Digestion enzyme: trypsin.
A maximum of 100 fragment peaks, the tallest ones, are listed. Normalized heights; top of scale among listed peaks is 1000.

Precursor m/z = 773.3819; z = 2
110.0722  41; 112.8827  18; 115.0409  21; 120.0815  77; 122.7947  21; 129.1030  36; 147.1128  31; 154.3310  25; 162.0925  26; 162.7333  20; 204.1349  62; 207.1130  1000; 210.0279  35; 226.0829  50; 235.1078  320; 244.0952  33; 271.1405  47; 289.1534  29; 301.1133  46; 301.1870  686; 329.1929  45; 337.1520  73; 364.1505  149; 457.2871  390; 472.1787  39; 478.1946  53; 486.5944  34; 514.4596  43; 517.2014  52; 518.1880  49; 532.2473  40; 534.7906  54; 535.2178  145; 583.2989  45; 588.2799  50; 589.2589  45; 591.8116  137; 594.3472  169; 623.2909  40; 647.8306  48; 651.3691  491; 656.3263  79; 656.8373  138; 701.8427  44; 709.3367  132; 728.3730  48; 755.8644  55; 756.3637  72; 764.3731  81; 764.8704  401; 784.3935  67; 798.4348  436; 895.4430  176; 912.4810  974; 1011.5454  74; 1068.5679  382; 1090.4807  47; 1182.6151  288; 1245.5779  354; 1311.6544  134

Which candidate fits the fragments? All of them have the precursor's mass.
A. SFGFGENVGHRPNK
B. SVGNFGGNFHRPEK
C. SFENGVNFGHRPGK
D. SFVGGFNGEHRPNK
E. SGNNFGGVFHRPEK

Answer: C
Totals of matched b and y ions: 5 for A, 1 for B, 21 for C, 6 for D and 1 for E.

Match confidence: 99%
Ion assignments:
Imm-H 110.0722
Imm-F 120.0815
y(1)-H2O 129.1030
y(1) 147.1128
y(2) 204.1349
a(2) 207.1130
int(EN-H2O) 226.0829
b(2) 235.1078
int(EN) 244.0952
int(NGV) 271.1405
int(ENG) 301.1133
y(3) 301.1870
b(3) 364.1505
y(4) 457.2871
b(4) 478.1946
b(5)-H2O 517.2014
b(5)-NH3 518.1880
y(10)^2 534.7906
b(5) 535.2178
y(11)-NH3^2 583.2989
y(11)^2 591.8116
y(5) 594.3472
b(11)^2 623.2909
y(6) 651.3691
y(12)^2 656.3263
parent-H2O^2 764.3731
parent-NH3^2 764.8704
y(7) 798.4348
y(8)-NH3 895.4430
y(8) 912.4810
y(9) 1011.5454
y(10) 1068.5679
y(11) 1182.6151
b(11) 1245.5779
y(12) 1311.6544